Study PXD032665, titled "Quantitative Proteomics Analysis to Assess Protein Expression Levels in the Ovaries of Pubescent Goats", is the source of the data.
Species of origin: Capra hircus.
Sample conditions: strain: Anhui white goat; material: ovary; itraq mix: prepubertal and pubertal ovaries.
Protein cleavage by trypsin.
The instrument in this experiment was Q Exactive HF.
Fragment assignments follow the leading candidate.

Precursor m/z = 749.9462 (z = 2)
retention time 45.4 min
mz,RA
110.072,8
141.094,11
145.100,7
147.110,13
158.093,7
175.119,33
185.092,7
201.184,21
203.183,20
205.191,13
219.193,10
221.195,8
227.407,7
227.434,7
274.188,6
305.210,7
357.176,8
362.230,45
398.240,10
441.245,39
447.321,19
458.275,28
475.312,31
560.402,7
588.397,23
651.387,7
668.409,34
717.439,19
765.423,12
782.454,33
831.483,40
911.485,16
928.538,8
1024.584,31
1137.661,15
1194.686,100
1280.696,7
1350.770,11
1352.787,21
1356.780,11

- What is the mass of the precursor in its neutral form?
  That works out to 1497.878 Da: (m/z − 1.00728) × 2.

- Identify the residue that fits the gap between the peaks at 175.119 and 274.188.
  For a gap of 99.069, the match is valine (V), with residue mass 99.068.

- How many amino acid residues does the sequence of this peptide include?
  A total of 11 residues.

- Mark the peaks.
  175.119,y1 +R
274.188,y2 +V
458.275,y4 +PS
668.409,y6 +PL
782.454,y7 +N
911.485,y8 +E
1024.584,y9 +L
1137.661,y10 +L
362.230,b1 +(+304.21)-G
475.312,b2 +L
588.397,b3 +L
717.439,b4 +E
831.483,b5 +N
928.538,b6 +P
158.093,y1-NH3
441.245,y4-NH3
651.387,y6-NH3
765.423,y7-NH3
447.321,a2
560.402,a3
185.092,int PS
357.176,int LEN
305.210,intact tag

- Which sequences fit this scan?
  (+304.21)-GLLENPLPSVR, 0.99

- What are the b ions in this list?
  b1, b2, b3, b4, b5 and b6.